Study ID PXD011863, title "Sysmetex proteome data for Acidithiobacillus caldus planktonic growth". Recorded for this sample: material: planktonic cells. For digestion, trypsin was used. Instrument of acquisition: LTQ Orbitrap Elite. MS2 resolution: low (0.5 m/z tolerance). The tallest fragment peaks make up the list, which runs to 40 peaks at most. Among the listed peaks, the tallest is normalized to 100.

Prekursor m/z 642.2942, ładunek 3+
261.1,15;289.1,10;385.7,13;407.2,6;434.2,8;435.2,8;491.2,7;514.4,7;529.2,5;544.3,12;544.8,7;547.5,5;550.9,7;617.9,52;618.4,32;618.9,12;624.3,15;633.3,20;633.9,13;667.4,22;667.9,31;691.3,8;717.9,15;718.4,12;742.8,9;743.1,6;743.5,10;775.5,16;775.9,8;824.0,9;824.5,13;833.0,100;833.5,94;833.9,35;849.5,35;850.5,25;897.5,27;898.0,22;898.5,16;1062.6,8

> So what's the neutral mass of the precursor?
By the relation M = (m/z − 1.00728) × 3, M is 1923.861 Da.

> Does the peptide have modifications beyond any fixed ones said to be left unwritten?
No modification to report.

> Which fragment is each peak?
ion	m/z
y7++	385.7
y10++	544.3
y11++	617.9
y13++	717.9
y14++	775.5
y15++	833.0
y16++	897.5
b2	261.1
b4	491.2
b6	691.3
y8-H2O++	434.2
y15-H2O++	824.0
y12++ or b12-H2O++	667.4

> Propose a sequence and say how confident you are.
* MEDDTVFSDDPVATARR [near certain]

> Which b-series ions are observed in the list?
b2, b4 and b6.